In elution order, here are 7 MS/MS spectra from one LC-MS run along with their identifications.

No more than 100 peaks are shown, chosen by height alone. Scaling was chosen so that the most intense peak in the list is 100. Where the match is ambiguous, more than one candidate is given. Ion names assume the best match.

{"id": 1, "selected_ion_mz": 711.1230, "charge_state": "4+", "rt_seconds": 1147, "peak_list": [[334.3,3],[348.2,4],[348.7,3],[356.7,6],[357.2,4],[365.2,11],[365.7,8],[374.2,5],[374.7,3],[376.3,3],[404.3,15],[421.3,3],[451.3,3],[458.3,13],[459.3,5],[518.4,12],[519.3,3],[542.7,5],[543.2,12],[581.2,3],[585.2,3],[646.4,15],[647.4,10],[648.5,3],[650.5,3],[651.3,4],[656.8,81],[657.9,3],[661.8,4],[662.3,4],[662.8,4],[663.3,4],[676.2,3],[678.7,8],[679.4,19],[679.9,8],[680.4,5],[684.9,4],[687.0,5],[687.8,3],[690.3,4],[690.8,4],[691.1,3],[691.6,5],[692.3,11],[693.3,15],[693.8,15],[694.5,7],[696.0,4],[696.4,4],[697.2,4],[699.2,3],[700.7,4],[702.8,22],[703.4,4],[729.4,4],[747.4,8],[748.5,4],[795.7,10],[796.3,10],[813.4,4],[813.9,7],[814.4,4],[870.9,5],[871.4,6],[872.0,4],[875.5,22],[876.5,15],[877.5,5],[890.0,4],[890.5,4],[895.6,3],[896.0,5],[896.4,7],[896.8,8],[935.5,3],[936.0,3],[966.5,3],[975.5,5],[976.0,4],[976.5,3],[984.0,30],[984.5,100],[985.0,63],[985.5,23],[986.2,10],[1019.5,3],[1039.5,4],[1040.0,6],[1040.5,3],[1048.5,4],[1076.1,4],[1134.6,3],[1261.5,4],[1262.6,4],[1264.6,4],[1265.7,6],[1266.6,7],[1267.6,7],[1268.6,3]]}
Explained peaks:
  458.3 y4+
  692.3 y6+ +PH
  935.5 y14++
  984.5 y15++ +P
  656.8 y15+++
  404.3 b1+ +[TMTpro]-V
  518.4 b2+ +N
  646.4 b3+ +Q
  747.4 b4+ +T
  875.5 b5+ +Q
  702.8 b10++
  729.4 b4-H2O+
  693.8 b10-H2O++
  376.3 a1+
  795.7 b12++ or b16+++
  459.3 y4+ M+1
  519.3 b2+ M+1
  748.5 b4+ M+1
  876.5 b5+ M+1
Candidate: [TMTpro]-VNQTQPEDTSGQQK[TMTpro]PHPGER
Conf.: 0.99
Protein's organism: Homo sapiens | Precursor neutral mass: 2840.463 Da

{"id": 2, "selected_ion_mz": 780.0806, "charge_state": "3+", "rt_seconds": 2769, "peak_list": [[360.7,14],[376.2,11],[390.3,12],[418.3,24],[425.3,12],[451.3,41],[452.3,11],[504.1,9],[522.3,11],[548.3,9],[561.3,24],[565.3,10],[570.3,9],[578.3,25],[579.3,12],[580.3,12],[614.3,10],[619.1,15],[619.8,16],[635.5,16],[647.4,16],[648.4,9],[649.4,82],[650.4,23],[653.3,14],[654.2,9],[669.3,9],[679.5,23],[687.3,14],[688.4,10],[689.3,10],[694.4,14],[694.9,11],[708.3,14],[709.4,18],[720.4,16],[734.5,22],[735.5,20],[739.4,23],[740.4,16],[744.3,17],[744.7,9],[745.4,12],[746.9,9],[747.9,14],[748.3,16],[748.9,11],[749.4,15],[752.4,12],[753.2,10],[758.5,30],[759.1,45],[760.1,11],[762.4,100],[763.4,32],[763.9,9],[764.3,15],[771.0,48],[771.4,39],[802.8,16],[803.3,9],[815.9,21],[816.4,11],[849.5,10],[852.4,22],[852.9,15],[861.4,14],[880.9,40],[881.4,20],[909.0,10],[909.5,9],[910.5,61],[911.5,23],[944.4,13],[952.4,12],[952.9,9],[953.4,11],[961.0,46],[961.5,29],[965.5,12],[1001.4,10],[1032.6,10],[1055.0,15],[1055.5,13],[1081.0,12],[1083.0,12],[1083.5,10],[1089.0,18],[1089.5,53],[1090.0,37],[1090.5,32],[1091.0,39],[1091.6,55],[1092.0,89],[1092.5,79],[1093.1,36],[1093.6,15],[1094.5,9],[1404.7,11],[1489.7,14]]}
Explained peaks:
  451.3 y1+ +K[TMTpro]
  720.4 y3+ +LR
  849.5 y4+ +E
  739.4 y10++
  880.9 y13++ +PGE
  961.0 y14++ +C[Carbamidomethyl]
  418.3 b1+ +[TMTpro]-I
  578.3 b2+ +C[Carbamidomethyl]
  861.4 b5+ +PGE
  1489.7 b11+
  944.4 b14++ +ELR
  390.3 a1+
  647.4 a3+
  452.3 y1+ M+1
  579.3 b2+ M+1
Candidate: [TMTpro]-IC[Carbamidomethyl]PGENQAAEDELRK[TMTpro]
Conf.: 0.90
Protein's organism: Homo sapiens | Precursor neutral mass: 2337.220 Da

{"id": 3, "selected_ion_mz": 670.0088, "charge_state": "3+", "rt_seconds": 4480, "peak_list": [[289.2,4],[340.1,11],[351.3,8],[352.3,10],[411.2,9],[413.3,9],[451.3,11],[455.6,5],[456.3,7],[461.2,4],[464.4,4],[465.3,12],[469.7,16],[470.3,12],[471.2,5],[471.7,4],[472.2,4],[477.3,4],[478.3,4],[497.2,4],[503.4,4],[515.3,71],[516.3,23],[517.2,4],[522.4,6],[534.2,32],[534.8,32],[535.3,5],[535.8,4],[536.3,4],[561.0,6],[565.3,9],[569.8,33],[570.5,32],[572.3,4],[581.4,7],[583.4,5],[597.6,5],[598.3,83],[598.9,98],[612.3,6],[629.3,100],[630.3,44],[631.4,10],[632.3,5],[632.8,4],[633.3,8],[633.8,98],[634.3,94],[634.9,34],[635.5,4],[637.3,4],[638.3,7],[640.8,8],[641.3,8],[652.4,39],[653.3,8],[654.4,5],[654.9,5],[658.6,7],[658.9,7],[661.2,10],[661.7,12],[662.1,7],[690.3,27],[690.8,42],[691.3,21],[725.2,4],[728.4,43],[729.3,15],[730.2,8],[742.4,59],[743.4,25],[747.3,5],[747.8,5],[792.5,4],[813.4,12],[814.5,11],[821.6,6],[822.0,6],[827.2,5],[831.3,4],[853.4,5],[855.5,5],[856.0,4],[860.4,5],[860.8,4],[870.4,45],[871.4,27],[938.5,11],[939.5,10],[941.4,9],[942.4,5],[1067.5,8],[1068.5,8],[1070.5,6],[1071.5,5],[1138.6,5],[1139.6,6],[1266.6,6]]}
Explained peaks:
  289.2 y2+ +NR
  515.3 y4+ +PE
  629.3 y5+ +N
  742.4 y6+ +I
  813.4 y7+ +A
  870.4 y8+ +G
  941.4 y9+ +A
  1070.5 y10+ +E
  640.8 y12++ +PI
  581.4 b2+ +[TMTpro]-EM[Oxidation]
  728.4 b3+ +F
  413.3 b4++ +P
  938.5 b5+ +I
  1067.5 b6+ +E
  1138.6 b7+ +A
  569.8 b7++
  598.3 b8++ +G
  1266.6 b9+ +A
  633.8 b9++
  690.8 b10++ +I
  612.3 y5-NH3+
  516.3 y4+ M+1
  630.3 y5+ M+1
  729.3 b3+ M+1
  743.4 y6+ M+1
  871.4 y8+ M+1
  942.4 y9+ M+1
Candidate: [TMTpro]-EM[Oxidation]FPIEAGAINPENR
Conf.: 0.99
Precursor neutral mass: 2007.005 Da

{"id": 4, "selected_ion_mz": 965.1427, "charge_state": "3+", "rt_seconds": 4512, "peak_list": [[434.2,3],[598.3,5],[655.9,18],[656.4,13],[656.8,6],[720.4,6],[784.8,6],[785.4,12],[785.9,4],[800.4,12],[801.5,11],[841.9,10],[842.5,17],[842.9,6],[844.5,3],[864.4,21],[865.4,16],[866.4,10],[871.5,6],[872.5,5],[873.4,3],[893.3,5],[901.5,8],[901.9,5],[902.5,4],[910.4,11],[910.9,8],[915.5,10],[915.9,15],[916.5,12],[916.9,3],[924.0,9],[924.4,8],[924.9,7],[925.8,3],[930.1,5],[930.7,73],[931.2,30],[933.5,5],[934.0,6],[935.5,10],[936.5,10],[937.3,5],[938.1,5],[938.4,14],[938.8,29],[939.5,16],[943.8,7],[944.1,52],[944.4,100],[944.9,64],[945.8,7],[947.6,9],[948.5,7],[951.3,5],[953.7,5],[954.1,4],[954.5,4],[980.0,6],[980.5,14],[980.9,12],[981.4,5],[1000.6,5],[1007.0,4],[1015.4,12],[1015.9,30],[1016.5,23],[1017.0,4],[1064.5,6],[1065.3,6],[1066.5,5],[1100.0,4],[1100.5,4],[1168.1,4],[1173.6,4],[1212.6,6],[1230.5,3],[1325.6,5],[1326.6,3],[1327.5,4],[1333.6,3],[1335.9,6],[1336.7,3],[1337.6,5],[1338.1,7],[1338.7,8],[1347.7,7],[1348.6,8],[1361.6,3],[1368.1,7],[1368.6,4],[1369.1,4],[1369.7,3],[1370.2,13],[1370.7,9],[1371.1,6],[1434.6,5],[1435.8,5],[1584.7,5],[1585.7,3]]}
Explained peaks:
  864.4 y7+
  935.5 y8+ +A
  1064.5 y9+ +E
  1325.6 y11+ +NF
  434.2 b1+ +[TMTpro]-E
  655.9 b6++
  785.4 b8++ +EE
  841.9 b9++ +N
  915.9 b10++ +F
  980.5 b11++ +E
  1015.9 b12++ +A
  1326.6 y11+ M+1
Candidate: [TMTpro]-EK[TMTpro]EAEDEENFEAPAFLNM[Oxidation]R
Conf.: 0.90
Protein's organism: Homo sapiens | Precursor neutral mass: 2892.406 Da

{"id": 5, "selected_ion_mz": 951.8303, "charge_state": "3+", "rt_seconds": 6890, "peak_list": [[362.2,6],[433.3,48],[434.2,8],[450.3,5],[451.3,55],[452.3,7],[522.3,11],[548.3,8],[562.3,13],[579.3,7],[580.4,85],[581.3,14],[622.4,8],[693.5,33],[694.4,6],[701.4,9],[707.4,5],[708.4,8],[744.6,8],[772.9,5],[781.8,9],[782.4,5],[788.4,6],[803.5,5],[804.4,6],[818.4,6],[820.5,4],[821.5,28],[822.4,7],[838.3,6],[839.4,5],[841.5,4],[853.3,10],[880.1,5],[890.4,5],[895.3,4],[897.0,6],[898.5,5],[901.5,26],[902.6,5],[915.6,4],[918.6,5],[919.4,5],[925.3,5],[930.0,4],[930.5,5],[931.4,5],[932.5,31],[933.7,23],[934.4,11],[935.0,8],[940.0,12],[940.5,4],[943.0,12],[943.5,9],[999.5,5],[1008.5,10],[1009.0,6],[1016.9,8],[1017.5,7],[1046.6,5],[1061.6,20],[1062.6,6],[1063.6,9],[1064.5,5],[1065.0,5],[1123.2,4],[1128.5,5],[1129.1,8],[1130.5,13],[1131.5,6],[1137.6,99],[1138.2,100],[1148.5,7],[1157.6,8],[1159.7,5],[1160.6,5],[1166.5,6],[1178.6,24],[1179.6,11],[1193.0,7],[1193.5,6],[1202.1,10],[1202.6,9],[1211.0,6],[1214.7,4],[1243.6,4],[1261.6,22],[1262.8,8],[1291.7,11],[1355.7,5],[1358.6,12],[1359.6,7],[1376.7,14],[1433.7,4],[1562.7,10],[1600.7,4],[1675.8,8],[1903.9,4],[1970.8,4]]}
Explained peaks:
  451.3 y1+ +K[TMTpro]
  580.4 y2+ +E
  693.5 y3+ +I
  821.5 y4+ +Q
  1063.6 y6+ +IE
  1178.6 y7+ +D
  1291.7 y8+ +L
  853.3 y12++
  897.0 y13++ +S
  1211.0 y19++
  362.2 b1+ +[TMTpro]-G
  433.3 b2+ +A
  701.4 b5+ +PGN
  788.4 b6+ +S
  901.5 b7+ +L
  1061.6 b8+ +C[Carbamidomethyl]
  1148.5 b9+ +S
  1261.6 b10+ +L
  1376.7 b11+ +D
  1433.7 b12+ +G
  1562.7 b13+ +E
  781.8 b13++
  1675.8 b14+ +L
  1903.9 b16+ +DI
  1137.6 b19++ +EQI
  1202.1 b20++ +E
  562.3 y2-H2O+
  803.5 y4-H2O+
  932.5 y5-H2O+
  1160.6 y7-H2O+
  1130.5 b9-H2O+
  1243.6 b10-H2O+
  622.4 b10-H2O++
  708.4 b12-H2O++
  772.9 b13-H2O++
  943.5 b16-H2O++
  1008.5 b17-H2O++ or b17-NH3++
  434.2 b2+ M+1
  452.3 y1+ M+1
  581.3 y2+ M+1
  694.4 y3+ M+1
  822.4 y4+ M+1
  902.6 b7+ M+1
  933.7 y5-H2O+ M+1
  1062.6 b8+ M+1
  1064.5 y6+ M+1
  1179.6 y7+ M+1
  1262.8 b10+ M+1
Candidate: [TMTpro]-GAPGNSLC[Carbamidomethyl]SLDGELDIEQIEK[TMTpro]
Conf.: 0.99
Protein's organism: Homo sapiens | Precursor neutral mass: 2852.469 Da

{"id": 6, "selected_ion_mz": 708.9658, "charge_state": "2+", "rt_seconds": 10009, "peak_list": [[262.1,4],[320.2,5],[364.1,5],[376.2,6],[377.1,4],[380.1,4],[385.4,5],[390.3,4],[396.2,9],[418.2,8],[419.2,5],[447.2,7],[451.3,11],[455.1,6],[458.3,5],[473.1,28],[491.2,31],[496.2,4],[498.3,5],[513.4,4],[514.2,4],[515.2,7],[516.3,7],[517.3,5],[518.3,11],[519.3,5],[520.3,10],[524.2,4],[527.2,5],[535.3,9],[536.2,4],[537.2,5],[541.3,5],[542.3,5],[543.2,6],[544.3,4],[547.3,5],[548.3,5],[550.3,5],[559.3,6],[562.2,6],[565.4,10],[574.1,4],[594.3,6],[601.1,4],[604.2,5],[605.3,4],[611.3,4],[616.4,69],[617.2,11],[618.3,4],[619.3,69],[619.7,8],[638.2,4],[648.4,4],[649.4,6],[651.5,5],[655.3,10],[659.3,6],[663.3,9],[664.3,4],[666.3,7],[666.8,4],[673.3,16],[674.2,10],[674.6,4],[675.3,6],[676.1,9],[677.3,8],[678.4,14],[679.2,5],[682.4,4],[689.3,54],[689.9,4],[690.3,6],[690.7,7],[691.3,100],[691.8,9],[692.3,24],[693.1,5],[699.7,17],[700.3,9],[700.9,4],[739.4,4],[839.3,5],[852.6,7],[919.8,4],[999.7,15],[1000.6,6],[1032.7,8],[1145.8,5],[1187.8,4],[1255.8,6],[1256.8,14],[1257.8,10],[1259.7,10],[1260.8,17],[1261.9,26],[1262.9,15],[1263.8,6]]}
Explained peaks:
  385.4 y3+ +IPR
  498.3 y4+ +L
  739.4 y6+ +LQ
  852.6 y7+ +L
  999.7 y8+ +F
  418.2 b1+ +[TMTpro]-L
  565.4 b2+ +F
  678.4 b3+ +L
  1032.7 b6+ +LQL
  1145.8 b7+ +I
  547.3 b2-H2O+
  390.3 a1+
  699.7 precursor-H2O++
  679.2 b3+ M+1
  1000.6 y8+ M+1
Candidate: [TMTpro]-LFLLQLIPR
Conf.: 0.90
Protein's organism: Homo sapiens | Precursor neutral mass: 1415.917 Da

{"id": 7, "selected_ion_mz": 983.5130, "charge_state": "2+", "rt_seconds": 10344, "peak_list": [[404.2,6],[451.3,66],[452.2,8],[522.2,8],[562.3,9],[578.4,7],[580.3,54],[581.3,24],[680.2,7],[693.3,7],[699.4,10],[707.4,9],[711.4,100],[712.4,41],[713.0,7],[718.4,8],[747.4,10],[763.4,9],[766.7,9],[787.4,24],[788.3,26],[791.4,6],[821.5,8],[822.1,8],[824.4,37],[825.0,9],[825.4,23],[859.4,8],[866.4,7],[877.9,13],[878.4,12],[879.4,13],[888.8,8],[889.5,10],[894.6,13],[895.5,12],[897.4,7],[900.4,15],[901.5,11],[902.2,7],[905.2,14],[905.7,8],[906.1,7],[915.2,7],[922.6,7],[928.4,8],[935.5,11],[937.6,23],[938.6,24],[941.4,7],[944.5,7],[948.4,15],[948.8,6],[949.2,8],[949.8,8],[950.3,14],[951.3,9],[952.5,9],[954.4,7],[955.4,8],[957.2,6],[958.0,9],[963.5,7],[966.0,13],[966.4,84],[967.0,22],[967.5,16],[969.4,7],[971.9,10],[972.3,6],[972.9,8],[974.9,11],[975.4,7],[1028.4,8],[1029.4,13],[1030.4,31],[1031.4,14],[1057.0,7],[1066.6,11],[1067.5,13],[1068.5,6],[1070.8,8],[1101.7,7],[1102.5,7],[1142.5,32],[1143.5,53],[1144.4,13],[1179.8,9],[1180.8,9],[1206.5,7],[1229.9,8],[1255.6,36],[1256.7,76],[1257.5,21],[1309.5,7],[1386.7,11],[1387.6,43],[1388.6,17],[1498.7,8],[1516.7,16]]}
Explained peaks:
  451.3 y1+ +K[TMTpro]
  580.3 y2+ +E
  711.4 y3+ +M
  824.4 y4+ +L
  937.6 y5+ +L
  1066.6 y6+ +E
  1179.8 y7+ +L
  787.4 b6+
  900.4 b7+ +L
  1029.4 b8+ +E
  1142.5 b9+ +L
  1255.6 b10+ +L
  1386.7 b11+ +M
  562.3 y2-H2O+
  693.3 y3-H2O+
  1498.7 b12-NH3+
  452.2 y1+ M+1
  581.3 y2+ M+1
  712.4 y3+ M+1
  901.5 b7+ M+1
  1180.8 y7+ M+1
Candidate: [Acetyl]-MEQLNELELLMEK[TMTpro]
Conf.: 0.99
Protein's organism: Homo sapiens | Precursor neutral mass: 1965.011 Da

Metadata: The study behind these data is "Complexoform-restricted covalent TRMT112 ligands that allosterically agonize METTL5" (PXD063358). The sample derives from Homo sapiens. Chemical proteomic (activity-based protein profiling) study of bicyclopyrrolidine acrylamide stereoprobes to find proteins they engage stereoselectively in human cancer cells, leading to a TRMT112 ligand that acts only in the METTL5 complex. These runs are fractions of one TMT multiplex from protein-directed ABPP in Ramos cells pretreated with non-alkyne competitors or DMSO and then with stereomatched alkyne probes. Conditions of this sample: strain: Ramos; material: cells; extract: streptavidin enrichment of probe-labelled proteins (protein-directed ABPP); method: TMT multiplex, MS3, Orbitrap; multiplexed conditions: DMSO or competitors FWG-1A, FWG-1B, FWG-2A, FWG-2B (50 µM, 3 h) followed by alkyne probes FWG-3A, FWG-3B, FWG-4A, FWG-4B (10 µM, 1 h); fraction: 05. The peptides come from proteins digested with trypsin. Fragmented by CID. Fragment masses are of low resolution, good to about 0.5 m/z.